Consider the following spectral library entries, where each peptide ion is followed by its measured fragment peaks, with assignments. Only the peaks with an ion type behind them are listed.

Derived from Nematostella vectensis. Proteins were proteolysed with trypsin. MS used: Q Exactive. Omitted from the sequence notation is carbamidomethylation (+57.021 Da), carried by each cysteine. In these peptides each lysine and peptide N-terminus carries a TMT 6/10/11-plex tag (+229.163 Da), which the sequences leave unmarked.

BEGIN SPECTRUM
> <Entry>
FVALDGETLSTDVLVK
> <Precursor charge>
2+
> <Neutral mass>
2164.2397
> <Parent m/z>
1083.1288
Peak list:
230.169   1000 whole tag
376.274   655 y1
377.237   342 b1
476.306   278 b2
775.449   249 b5
547.342   242 b3
475.343   200 y2
687.494   169 y4
660.425   134 b4
588.426   128 y3
349.242   111 a1
1062.566   99 b8
120.081   82 F immonium
961.512   76 b7
1390.793   70 y11
990.598   70 y7
1478.750   56 b12
1044.561   40 b8-H2O
1505.812   39 y12
802.519   37 y5
END SPECTRUM
Confidence in the match: 99%

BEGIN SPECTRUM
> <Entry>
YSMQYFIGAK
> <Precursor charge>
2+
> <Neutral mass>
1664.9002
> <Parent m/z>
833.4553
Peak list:
230.169   1000 whole tag
504.332   501 y3
739.360   349 b4
376.274   343 y1
1049.491   327 b6
902.422   305 b5
764.482   230 y5
393.232   230 b1
617.415   214 y4
480.263   202 b2
611.303   168 b3
1162.576   156 b7
927.544   155 y6
365.237   138 a1
1273.676   116 y9
447.310   114 y2
874.428   104 a5
1021.497   98 a6
1219.598   82 b8
711.365   81 a4
583.308   78 a3
1055.603   75 y7
120.080   64 F immonium
1290.631   63 b9
136.075   57 Y immonium
1186.640   57 y8
452.269   41 a2
1038.579   36 y7-NH3
628.330   36 y9-H2O 2+
1134.586   33 a7
101.071   30 Q immonium
593.294   28 b3-H2O
1262.640   24 a9
347.136   22 int. SMQ
510.199   21 int. SMQY
292.127   16 int. QY
END SPECTRUM
Confidence in the match: 99%

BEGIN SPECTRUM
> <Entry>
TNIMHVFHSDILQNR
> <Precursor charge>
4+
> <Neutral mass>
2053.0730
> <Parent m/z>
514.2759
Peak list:
110.071   1000 H immonium
445.259   438 b2
826.440   375 b5
558.342   347 b3
530.302   346 y4
1411.691   308 b10
104.053   258 M immonium
689.381   245 b4
925.508   233 b6
643.385   186 y5
530.347   178 a3
175.118   149 y1
209.139   140 int. HV-CO
1072.574   128 b7
845.443   123 y7
230.169   123 whole tag
1181.640   108 a8
1129.569   101 y9
1393.682   91 b10-H2O
982.501   90 y8
400.191   88 y3-NH3
237.133   87 int. HV
758.411   86 y6
285.133   82 int. FH
289.160   78 y2
120.080   77 F immonium
272.134   75 y2-NH3
487.191   68 int. FHSD
269.105   67 int. MH
340.123   65 int. HSD
331.216   59 b1
1209.634   57 b8
384.201   51 int. HVF
257.138   49 y4-NH3 2+
417.261   43 a2
158.092   40 y1-NH3
964.493   39 y8-H2O
101.071   36 Q immonium
112.087   34 R-NH3 immonium
225.097   32 int. HS
1228.635   31 y10
242.148   29 int. LQ
203.065   29 int. SD
END SPECTRUM
Confidence in the match: 99%

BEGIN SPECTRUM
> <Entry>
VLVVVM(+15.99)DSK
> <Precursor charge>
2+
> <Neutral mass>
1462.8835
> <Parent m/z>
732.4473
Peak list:
230.169   1000 whole tag
329.237   466 b1
442.321   462 b2
541.388   459 b3
463.306   439 y2
640.455   338 b4
301.242   306 a1
376.273   291 y1
1071.656   241 y8-CH4SO
859.504   228 y6-CH4SO
760.437   193 y5-CH4SO
958.570   191 y7-CH4SO
661.367   182 y4-CH4SO
739.524   167 b5
937.589   131 b7-CH4SO
578.331   128 y3
711.528   100 a5
513.393   77 a3
822.558   67 b6-CH4SO
612.461   62 a4
824.430   51 y5
414.325   48 a2
1001.582   39 b7
725.362   35 y4
1135.650   31 y8
923.497   28 y6
1022.564   26 y7
END SPECTRUM
Confidence in the match: 99%

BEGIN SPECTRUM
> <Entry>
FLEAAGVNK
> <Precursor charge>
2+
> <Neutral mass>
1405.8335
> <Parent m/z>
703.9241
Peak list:
230.169   1000 whole tag
377.237   403 b1
490.319   376 b2
619.363   337 b3
917.524   281 b7
646.406   235 y4
788.480   232 y6
690.400   225 b4
376.275   197 y1
818.458   185 b6
717.443   183 y5
761.437   165 b5
1030.606   165 y8
349.242   165 a1
1031.569   62 b8
591.368   58 a3
462.326   57 a2
589.385   54 y3
889.532   38 a7
899.512   33 b7-H2O
662.406   30 a4
473.291   27 y2-NH3
733.444   26 a5
120.081   24 F immonium
243.133   14 int. LE
314.169   12 int. LEA
END SPECTRUM
Confidence in the match: 99%

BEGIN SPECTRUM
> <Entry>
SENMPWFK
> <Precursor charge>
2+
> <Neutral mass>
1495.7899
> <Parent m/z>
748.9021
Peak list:
806.473   1000 y4
230.169   805 whole tag
560.285   660 b3
691.325   568 b4
663.331   457 a4
376.274   430 y1
523.342   389 y2
446.243   271 b2
317.201   185 b1
974.456   159 b6
937.513   136 y5
709.420   127 y3
946.460   120 a6
1121.524   115 b7
418.248   114 a2
532.291   114 a3
1051.554   102 y6
788.377   84 b5
284.138   77 int. PW
289.206   76 a1
1093.529   66 a7
1180.602   57 y7
120.081   46 F immonium
256.143   38 int. PW-CO
431.206   33 int. PWF
673.316   27 b4-H2O
104.053   18 M immonium
403.740   18 y4 2+
1034.527   17 y6-NH3
788.459   16 y4-H2O
957.429   16 b6-NH3
159.091   14 W immonium
1162.594   14 y7-H2O
END SPECTRUM
Confidence in the match: 99%